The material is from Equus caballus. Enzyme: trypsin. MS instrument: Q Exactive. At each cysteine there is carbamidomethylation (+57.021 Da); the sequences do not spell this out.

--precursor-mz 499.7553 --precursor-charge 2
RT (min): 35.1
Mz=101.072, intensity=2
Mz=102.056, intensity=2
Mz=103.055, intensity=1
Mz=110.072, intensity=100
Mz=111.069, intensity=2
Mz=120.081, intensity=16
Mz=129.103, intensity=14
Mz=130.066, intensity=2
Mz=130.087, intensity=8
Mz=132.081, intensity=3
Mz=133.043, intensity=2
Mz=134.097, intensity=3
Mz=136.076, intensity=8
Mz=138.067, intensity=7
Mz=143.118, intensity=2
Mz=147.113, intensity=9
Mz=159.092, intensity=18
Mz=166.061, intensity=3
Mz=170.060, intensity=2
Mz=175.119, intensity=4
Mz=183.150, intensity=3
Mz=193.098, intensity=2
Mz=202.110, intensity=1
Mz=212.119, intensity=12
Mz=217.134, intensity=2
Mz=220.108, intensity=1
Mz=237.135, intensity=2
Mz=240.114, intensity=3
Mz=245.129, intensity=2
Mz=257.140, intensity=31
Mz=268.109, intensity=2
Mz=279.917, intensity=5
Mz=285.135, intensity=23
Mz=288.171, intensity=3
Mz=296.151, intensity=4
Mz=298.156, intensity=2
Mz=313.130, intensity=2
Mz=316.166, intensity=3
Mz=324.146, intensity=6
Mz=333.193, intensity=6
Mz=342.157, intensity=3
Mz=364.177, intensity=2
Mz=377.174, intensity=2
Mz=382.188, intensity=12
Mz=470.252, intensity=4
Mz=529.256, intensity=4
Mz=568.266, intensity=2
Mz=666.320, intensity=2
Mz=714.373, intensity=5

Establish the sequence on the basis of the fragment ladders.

The precursor m/z of 499.7553 at charge 2+ translates to a neutral mass of 997.496 Da.

Reading from the C-terminal end, the y series starts at water plus a proton (19.018):
y1 147.113: +128.095 = K
y2 333.193: +186.080 = W
y3 470.252: +137.059 = H
y5 714.373: +244.121 = possibly F + P, or L/I + M
The last y ion falls 284.13 short of MH+, which corresponds to possibly F + H

The b series is read from the N-terminus and starts from a proton (1.007):
b2 285.135: +284.128 = possibly F + H
b3 382.188: +97.053 = P
b4 529.256: +147.068 = F
b5 666.320: +137.064 = H
The last b ion falls 314.17 short of MH+ minus water, which corresponds to possibly K + W

That gives [284.128]PFHWK; these steps do not settle the rest.

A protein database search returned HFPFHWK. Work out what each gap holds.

284.128 Da is HF, whose residues add up to 284.127.
Its calculated mass is 997.492 Da, and the precursor gives 997.496.

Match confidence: 0.98
Fragment matches: y1 (147.113), y2 (333.193), y3 (470.252), y5 (714.373), b2 (285.135), b3 (382.188), b4 (529.256), b5 (666.320), y1-H2O (129.103), y1-NH3 (130.087), y2-NH3 (316.166), b3-H2O (364.177), a2 (257.140), FP-CO internal (217.134), FP internal (245.129), HW-CO internal (296.151), HW internal (324.146), PFHW internal (568.266), immonium H (110.072), immonium F (120.081), immonium W (159.092)